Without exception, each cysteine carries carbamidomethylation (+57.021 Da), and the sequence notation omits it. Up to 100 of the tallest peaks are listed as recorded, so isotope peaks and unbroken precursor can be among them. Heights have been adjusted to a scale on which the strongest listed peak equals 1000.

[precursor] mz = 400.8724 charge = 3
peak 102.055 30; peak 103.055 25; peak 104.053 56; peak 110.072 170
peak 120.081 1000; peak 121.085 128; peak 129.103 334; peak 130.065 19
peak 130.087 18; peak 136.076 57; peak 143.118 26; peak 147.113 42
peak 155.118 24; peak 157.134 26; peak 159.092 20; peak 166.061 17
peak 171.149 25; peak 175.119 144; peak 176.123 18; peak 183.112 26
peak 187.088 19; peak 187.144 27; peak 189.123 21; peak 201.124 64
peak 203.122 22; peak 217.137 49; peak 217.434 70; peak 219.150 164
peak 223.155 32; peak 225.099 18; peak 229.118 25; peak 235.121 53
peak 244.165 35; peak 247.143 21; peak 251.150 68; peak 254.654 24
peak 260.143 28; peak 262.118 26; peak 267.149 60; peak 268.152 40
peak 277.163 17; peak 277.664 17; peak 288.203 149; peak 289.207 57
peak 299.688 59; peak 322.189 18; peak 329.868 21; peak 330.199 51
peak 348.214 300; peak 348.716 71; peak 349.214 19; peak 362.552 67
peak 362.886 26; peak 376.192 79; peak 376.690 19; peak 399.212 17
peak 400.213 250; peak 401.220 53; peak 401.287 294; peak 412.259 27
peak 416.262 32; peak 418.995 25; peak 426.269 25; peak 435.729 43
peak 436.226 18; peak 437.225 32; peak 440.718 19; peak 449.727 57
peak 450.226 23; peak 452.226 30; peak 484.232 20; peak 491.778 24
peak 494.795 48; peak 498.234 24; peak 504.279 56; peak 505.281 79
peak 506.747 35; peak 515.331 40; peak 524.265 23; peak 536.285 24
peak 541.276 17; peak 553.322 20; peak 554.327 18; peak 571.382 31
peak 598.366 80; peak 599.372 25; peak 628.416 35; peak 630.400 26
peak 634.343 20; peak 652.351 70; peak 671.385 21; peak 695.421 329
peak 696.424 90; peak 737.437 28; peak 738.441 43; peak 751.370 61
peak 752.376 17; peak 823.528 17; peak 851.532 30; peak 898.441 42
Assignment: KGEHLGEFNLG (confidence 0.45)
Neutral mass: 1199.595 Da
Explained peaks: 102.055: immonium E | 110.072: immonium H | 120.081: immonium F | 121.085: immonium F isotope | 189.123: y2 | 376.192: b7++ | 376.690: b7++ isotope | 440.718: b8-H2O++ | 449.727: b8++ | 450.226: b8++ isotope | 452.226: b4 | 498.234: b9-NH3++ | 506.747: b9++ | 751.370: b7 | 752.376: b7 isotope | 898.441: b8

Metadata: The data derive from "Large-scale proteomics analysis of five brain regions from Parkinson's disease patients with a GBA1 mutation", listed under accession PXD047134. The origin of the sample is Homo sapiens. The sample was digested using trypsin. Spectra from Q Exactive HF, fragmentation method HCD.